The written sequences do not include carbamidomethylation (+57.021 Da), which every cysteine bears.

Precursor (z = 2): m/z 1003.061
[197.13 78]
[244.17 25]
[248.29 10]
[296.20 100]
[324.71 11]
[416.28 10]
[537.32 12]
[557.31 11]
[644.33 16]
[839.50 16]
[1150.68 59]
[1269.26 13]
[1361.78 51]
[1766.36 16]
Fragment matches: y_2 (244.17) | y_8 (839.50) | y_11 (1150.68) | y_13 (1361.78) | b_2 (197.13) | b_3 (296.20) | b_5 (557.31) | b_6 (644.33)
Peptide matches: {"(+26)-LGVFNSPNPLTNPLLSAPK": "uncertain"}
Neutral mass: 2004.107 Da

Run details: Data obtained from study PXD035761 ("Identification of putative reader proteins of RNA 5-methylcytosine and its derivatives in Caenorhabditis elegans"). Sample: Caenorhabditis elegans. Sample details: material: whole worm lysate, RNA bait pulldown; time: gravid adult; medium: NGM plates with E. coli HB101. Cleavage enzyme: trypsin. MS instrument: Q Exactive. The peak lists were processed by MaxQuant, which moves fragments of known charge to their 1+ m/z.